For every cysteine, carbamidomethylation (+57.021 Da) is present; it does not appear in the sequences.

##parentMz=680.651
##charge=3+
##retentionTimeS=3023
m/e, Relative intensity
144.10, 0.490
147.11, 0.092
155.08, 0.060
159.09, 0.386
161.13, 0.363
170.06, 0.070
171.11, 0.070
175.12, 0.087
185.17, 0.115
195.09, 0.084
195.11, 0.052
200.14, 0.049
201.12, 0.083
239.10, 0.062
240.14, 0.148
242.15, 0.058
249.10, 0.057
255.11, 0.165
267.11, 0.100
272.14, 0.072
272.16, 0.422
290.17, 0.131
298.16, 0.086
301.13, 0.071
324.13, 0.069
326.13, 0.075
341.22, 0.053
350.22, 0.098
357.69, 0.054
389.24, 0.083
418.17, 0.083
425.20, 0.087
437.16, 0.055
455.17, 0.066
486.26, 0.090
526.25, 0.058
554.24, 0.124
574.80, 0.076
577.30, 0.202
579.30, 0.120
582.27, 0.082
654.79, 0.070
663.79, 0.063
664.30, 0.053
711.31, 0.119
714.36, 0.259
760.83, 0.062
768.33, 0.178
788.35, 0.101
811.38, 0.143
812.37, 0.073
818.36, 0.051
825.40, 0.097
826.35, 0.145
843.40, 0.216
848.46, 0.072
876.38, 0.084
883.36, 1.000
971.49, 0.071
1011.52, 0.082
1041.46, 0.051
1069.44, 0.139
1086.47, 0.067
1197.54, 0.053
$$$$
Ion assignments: 144.10 -> y1-NH3 | 159.09 -> imm(W) | 161.13 -> y1 | 195.09 -> internal-HG | 249.10 -> internal-EH-H2O | 255.11 -> b2-NH3 | 267.11 -> internal-EH | 272.14 -> b2 | 272.16 -> y2-H2O | 290.17 -> y2 | 324.13 -> internal-EHG | 326.13 -> internal-HGM | 357.69 -> y6²⁺ | 389.24 -> y3 | 418.17 -> b3-NH3 | 425.20 -> internal-HGMV | 455.17 -> internal-EHGM | 486.26 -> y8²⁺ | 577.30 -> y5 | 579.30 -> y9²⁺ | 582.27 -> b4 | 654.79 -> b10-H2O²⁺ | 663.79 -> b10²⁺ | 711.31 -> b5 | 714.36 -> y6 | 760.83 -> b12²⁺ | 768.33 -> b6 | 825.40 -> y7-H2O | 826.35 -> b13²⁺ | 843.40 -> y7 | 876.38 -> y14-NH3²⁺ | 883.36 -> b7 | 971.49 -> y8 | 1069.44 -> b8 | 1197.54 -> b9
Ranking: {"DRYFEGDWKEHGMVEK(+14.02)": "50%", "DRYFEGDWKEHGMVE(+14.02)K": "40%"}
Source protein: Hydrazine synthase subunit alpha (kuste2861, Q1Q0T2)
Precursor neutral mass: 2038.931 Da

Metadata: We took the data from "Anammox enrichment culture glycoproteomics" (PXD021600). Species listed for the study: Candidatus Kuenenia stuttgartensis and Candidatus Brocadia sapporoensis. Experimental condition: material: enrichment culture biomass. Proteins were cut into peptides with trypsin. Acquisition: HCD on Q Exactive.